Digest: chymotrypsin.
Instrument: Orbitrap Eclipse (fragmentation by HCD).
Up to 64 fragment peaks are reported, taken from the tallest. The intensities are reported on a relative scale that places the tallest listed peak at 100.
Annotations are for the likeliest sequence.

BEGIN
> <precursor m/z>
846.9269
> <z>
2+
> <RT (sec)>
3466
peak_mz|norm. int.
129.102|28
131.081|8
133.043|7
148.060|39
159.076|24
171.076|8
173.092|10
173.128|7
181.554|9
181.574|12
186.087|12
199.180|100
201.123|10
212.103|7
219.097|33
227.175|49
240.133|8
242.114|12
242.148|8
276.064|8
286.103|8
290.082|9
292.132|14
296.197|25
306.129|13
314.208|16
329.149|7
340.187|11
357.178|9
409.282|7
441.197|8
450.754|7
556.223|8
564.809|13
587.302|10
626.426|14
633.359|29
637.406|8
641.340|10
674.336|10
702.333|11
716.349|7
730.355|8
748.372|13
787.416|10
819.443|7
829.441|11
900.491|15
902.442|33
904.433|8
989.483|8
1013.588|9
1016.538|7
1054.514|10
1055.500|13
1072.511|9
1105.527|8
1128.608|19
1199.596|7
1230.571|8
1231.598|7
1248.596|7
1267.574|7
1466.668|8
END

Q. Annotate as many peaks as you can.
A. 148.060 = y1, 219.097 = y2, 306.129 = y3, 1466.668 = y14, 227.175 = b2, 314.208 = b3, 626.426 = b6, 900.491 = b8, 450.754 = b8^2+, 1013.588 = b9, 1128.608 = b10, 564.809 = b10^2+, 296.197 = b3-18, 409.282 = b4-18, 199.180 = a2, 131.081 = internal AS-28, 159.076 = internal AS, 173.092 = internal TA, 173.128 = internal IS-28, 186.087 = internal AN, 201.123 = internal IS, 133.043 = Imm-C(cam)

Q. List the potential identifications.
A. LISIKANC[Carbamidomethyl]IDSTASAE [99%]

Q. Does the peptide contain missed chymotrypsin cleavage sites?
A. 1 in total, after L1.

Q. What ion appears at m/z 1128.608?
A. m/z 1128.608 is assigned as b10, that is, the first 10 residues (LISIKANCID), charge 1+.

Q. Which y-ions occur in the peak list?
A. y1, y2, y3 and y14.